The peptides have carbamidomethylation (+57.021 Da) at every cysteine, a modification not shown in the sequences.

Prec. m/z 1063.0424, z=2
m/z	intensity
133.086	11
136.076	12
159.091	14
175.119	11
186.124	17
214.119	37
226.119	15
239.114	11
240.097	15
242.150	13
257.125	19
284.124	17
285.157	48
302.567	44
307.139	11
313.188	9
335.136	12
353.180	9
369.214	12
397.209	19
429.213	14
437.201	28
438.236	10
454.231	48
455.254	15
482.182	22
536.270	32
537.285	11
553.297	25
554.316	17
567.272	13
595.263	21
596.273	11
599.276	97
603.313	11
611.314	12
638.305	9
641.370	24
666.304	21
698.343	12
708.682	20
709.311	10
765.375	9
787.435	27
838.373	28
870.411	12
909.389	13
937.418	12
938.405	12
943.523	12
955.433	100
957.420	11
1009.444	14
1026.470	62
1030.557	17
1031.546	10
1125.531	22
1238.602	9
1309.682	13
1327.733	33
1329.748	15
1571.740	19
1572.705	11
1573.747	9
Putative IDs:
1. NVALGVFDALVAPCSHINEV, 99%
Formula: C94H149N25O29S
Explained intensity: 37%
Bonds covered: 11 of 19
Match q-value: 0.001
Residues the ladder does not order: N1-V2, L4-G5, F7-D8, P13-C14, H16-V20
Fragment ions:
mz,ion
611.314,y5
698.343,y6 +S
955.433,y8 +PC
1026.470,y9 +A
1125.531,y10 +V
1238.602,y11 +L
1309.682,y12 +A
1571.740,y14 +FD
214.119,b2 +NV
285.157,b3 +A
455.254,b5 +LG
937.418,y8-H2O
938.405,y8-NH3
1009.444,y9-NH3
438.236,b5-NH3
186.124,a2
242.150,int. ALG
482.182,int. PCSH
595.263,int. PCSHI
709.311,int. PCSHIN

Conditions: The sample comes from Tenebrio molitor. Gonad proteins digested to peptides; EASY-nLC 1200 with C18 trap and 15 cm analytical column, 120-min gradient, Q Exactive HF, data-dependent acquisition. The sample: material: ovary; time: 1 days post-eclosion. Peptides were generated by digestion with trypsin. Data were collected with HCD fragmentation on Q Exactive HF.